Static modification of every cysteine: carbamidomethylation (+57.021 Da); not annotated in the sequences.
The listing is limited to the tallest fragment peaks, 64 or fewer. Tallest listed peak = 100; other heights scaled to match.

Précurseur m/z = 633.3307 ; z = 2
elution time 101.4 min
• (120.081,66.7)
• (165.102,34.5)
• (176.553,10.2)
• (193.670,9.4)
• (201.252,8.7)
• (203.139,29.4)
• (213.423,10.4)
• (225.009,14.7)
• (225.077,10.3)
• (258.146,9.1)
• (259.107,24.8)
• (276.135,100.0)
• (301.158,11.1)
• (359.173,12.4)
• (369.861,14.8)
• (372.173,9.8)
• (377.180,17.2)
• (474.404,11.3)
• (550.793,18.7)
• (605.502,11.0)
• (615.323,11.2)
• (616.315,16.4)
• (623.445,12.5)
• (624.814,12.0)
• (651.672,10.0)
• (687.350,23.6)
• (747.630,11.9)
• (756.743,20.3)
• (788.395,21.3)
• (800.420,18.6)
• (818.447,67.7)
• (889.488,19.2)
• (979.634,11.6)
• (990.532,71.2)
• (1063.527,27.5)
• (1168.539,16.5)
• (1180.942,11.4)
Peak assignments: 276.135 = b2; 990.532 = y9; 818.447 = y7; 120.081 = F immonium; 203.139 = y2; 1063.527 = b9; 259.107 = b2-17; 687.350 = int. PNKFEA; 889.488 = y8; 550.793 = y10-18^2+; 800.420 = y7-18; 377.180 = b3; 616.315 = int. PNKFE; 359.173 = b3-18; 624.814 = parent-17^2+
Best hit: FQTAPNKFEAL - likely
Precursor neutral mass: 1264.647 Da

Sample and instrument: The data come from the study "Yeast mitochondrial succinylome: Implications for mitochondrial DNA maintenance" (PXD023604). Species of origin: Saccharomyces cerevisiae. Sample conditions: material: mitochondria (mitoplasts); genotype: wild type; extract: anti-succinyllysine enrichment. Digestion enzyme: trypsin. Recorded with HCD fragmentation (instrument: LTQ Orbitrap Elite).